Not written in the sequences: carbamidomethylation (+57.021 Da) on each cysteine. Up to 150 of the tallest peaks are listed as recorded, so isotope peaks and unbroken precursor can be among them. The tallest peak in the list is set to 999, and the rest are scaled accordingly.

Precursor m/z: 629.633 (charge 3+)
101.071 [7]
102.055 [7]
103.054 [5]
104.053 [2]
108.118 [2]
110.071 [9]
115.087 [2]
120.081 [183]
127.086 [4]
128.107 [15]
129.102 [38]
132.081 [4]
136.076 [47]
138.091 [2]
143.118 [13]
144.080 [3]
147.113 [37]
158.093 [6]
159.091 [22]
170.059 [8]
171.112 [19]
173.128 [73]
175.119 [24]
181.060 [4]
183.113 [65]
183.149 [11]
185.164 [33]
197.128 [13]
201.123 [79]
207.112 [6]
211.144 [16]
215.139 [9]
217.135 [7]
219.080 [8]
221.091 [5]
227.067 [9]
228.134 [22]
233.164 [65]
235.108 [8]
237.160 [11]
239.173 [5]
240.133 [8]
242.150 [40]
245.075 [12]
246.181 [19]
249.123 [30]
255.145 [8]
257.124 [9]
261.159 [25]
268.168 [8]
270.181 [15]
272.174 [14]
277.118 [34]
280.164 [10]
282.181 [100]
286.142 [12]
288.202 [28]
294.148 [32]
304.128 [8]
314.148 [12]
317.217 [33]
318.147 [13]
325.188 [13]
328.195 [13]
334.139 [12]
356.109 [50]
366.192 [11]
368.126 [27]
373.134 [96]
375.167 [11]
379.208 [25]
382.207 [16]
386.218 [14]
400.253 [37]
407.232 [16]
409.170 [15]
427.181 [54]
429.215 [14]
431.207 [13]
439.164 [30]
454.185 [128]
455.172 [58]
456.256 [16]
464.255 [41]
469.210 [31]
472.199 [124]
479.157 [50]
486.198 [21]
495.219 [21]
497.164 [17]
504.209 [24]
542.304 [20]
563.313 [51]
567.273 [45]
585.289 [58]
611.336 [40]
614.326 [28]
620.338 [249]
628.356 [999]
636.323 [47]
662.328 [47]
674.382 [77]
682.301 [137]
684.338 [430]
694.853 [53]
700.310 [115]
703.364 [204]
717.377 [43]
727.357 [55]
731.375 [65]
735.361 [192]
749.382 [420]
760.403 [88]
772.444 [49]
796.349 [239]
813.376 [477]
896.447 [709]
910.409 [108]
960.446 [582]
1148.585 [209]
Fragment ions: 147.113: y(1) +K, 246.181: y(2) +V, 317.217: y(3) +A, 464.255: y(4) +M(+15.99), 684.338: y(6) +GY, 813.376: y(7) +E, 960.446: y(8) +F, 373.134: b(3) +QDE, 472.199: b(4) +V, 585.289: b(5) +L, 700.310: b(6) +D, 129.102: y(1)-H2O, 400.253: y(4)-CH4SO, 563.313: y(5)-CH4SO, 620.338: y(6)-CH4SO, 749.382: y(7)-CH4SO, 896.447: y(8)-CH4SO, 227.067: b(2)-NH3, 356.109: b(3)-NH3, 454.185: b(4)-H2O, 455.172: b(4)-NH3, 567.273: b(5)-H2O, 682.301: b(6)-H2O, 796.349: b(7)-H2O, 910.409: b(8)-NH3, 101.071: a(1), 143.118: int(AV-CO), 171.112: int(AV), 219.080: int(M(+15.99)A), 221.091: int(GY), 228.134: int(NI), 233.164: int(IF-CO), 245.075: int(DE), 249.123: int(FE-CO), 261.159: int(IF), 277.118: int(FE), 318.147: int(M(+15.99)AV), 334.139: int(FEG), 368.126: int(GYM(+15.99)), 439.164: int(GYM(+15.99)A), 102.055: immonium E, 104.053: immonium M, 120.081: immonium F, 136.076: immonium Y
Top hit: QDEVLDNIFEGYM(+15.99)AVK, 99%
Molecular formula: C83H127N19O29S
Cleavages seen: 11 of 15
Observed mass: 1885.877 Da
Residues the ladder does not order: Q1-E3, N7-I8, G11-Y12

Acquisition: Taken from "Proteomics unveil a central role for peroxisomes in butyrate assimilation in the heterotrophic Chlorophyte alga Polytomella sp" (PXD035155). Species sampled: Polytomella sp. SAG 198.80. Experimental condition: strain: SAG 198.80; material: cells; medium: HBP medium with butyrate (1 gC/L); time: exponential growth phase. The proteins were cleaved with trypsin. Instrument | Q Exactive HF.